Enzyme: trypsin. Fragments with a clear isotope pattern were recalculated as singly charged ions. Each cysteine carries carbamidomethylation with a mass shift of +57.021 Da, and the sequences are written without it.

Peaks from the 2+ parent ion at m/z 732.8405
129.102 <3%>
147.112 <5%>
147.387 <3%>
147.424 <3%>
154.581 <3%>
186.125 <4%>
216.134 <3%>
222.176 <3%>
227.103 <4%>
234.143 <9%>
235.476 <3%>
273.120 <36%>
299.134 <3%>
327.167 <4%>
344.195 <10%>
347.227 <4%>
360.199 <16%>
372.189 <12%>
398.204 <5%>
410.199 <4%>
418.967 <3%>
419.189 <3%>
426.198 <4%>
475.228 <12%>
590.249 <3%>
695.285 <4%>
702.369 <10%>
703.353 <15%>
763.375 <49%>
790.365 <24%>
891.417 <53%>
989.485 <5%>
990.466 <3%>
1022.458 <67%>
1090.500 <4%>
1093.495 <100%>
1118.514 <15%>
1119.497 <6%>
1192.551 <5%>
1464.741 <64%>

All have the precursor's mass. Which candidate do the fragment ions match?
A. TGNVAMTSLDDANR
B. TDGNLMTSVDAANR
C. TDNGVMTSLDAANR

A, which is TGNVAMTSLDDANR. Match counts for b and y ions: 11 for A, 1 for B and 1 for C.

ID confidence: 99%
Fragment assignments: b3 (273.120), a4 (344.195), y3 (360.199), b4 (372.189), b5-NH3 (426.198), y4 (475.228), y5 (590.249), y7 (790.365), y8 (891.417), b10 (990.466), y9 (1022.458), y10 (1093.495), y11 (1192.551)